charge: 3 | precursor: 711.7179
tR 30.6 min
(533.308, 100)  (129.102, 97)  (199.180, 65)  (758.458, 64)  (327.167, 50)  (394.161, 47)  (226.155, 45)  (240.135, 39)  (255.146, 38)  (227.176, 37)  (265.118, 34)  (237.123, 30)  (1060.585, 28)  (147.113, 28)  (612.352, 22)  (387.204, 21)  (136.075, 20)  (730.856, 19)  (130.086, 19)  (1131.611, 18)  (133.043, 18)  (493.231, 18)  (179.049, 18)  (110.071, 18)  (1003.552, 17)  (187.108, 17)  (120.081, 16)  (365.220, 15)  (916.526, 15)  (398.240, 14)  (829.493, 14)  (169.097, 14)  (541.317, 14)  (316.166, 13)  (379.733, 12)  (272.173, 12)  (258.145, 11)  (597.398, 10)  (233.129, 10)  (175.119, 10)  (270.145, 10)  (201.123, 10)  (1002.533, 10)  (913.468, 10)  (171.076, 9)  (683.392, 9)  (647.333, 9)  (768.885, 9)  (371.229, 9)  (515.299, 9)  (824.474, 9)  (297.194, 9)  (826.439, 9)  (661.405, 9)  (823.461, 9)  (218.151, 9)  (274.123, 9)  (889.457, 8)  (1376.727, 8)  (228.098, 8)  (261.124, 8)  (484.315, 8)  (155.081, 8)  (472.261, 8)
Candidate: LLEKLC[Carbamidomethyl]SSAAGSSAPKPAFAK
Estimated probability: 99%
Alternative assignments: none close
Mods: carbamidomethylation on C6; Formula: C94H157N25O29S; Calculated mass: 2132.1300 Da; Precursor mass error: +0.9 ppm; Explained intensity: 64%; Bond coverage: 15 of 20; Neutral mass: 2132.132 Da
Identified fragments: 533.308 [y5], 129.102 [y1-H2O], 199.180 [a2], 758.458 [y7], 226.155 [int(PK)], 240.135 [int(EK-H2O)], 227.176 [b2], 1060.585 [y11], 147.113 [y1], 612.352 [int(PKPAFA)], 387.204 [int(PAFA)], 130.086 [y1-NH3], 1131.611 [y12], 133.043 [immonium C(cam)], 1003.552 [y10], 120.081 [immonium F], 365.220 [y3], 916.526 [y9], 829.493 [y8], 169.097 [int(AP)], 541.317 [int(PKPAF)], 316.166 [int(PAF)], 379.733 [y7^2+], 258.145 [int(EK)], 597.398 [b5], 201.123 [y2-NH3], 1002.533 [b9], 768.885 [y16^2+], 371.229 [int(LEK)], 297.194 [int(APK)], 661.405 [y6], 218.151 [y2], 274.123 [int(LC[Carbamidomethyl])], 1376.727 [y15], 484.315 [b4]

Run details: The sample: run type: standard. The method of fragmentation was HCD. The peptides are synthetic standards.